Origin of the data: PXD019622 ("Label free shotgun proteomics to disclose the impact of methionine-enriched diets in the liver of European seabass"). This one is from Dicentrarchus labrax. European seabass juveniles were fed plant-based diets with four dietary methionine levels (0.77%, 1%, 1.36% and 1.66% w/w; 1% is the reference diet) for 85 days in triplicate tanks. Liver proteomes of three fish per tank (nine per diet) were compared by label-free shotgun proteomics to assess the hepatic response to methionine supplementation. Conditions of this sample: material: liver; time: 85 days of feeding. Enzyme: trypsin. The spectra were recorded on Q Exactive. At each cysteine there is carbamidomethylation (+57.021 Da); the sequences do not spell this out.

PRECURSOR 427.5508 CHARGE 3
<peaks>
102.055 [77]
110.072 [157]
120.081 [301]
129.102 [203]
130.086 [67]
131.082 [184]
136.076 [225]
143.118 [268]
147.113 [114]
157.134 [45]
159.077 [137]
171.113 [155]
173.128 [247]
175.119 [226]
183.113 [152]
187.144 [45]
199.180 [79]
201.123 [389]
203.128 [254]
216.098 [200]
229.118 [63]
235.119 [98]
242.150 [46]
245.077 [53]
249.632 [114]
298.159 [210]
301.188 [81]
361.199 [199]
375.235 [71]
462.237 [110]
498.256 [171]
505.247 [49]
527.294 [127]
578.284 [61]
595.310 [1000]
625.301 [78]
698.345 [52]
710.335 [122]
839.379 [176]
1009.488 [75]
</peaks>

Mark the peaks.
102.055: immonium E, 110.072: immonium H, 131.082: int SA-CO, 143.118: int GL-CO, 159.077: int SA, 171.113: int GL, 173.128: a(2), 175.119: y(1), 183.113: b(2)-H2O, 201.123: b(2), 216.098: int SAG, 235.119: int PH, 242.150: int AGL, 245.077: int ED, 249.632: y(3)++, 298.159: y(4)++, 361.199: y(2), 498.256: y(3), 505.247: y(8)++, 578.284: y(4)-NH3, 595.310: y(4), 710.335: y(5), 839.379: y(6), 1009.488: y(8)

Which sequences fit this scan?
LSAGLEDPHWR (0.99)

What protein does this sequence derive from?
NACHT, LRR and PYD domains-containing protein 12-like (A0A8P4KDC0), residues 1061 to 1071 (other genes whose proteins hold it: 20).

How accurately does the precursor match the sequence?
By calculation the m/z is 427.5509, which means an error of -0.3 ppm.

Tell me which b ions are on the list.
b2.

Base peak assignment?
mz=595.310; ion=y(4); description=the last 4 residues (PHWR), charge 1+